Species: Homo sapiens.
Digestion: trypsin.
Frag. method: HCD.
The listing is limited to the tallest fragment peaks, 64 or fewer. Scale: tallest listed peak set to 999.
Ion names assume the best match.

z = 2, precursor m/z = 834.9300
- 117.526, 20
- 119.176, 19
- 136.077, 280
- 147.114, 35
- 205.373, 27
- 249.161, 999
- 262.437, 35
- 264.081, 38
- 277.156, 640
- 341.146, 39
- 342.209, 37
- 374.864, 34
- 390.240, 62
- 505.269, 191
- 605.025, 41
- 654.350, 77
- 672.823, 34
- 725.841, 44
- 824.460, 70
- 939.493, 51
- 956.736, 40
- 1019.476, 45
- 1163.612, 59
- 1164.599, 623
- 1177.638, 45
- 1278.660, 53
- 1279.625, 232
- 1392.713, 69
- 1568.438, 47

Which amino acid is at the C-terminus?
K, lysine.

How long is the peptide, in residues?
15 amino acid residues.

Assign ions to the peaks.
y1 +K 147.114, y6 654.350, y8 +GL 824.460, y9 +N(deam) 939.493, y11 +PQ 1164.599, y12 +D 1279.625, y13 +I 1392.713, b2 +YI 277.156, b3 +I 390.240, b4 +D 505.269, a2 249.161, DPQ internal 341.146, Y immonium 136.077

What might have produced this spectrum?
YIIDPQN(deam)GLSFSSVK (0.98)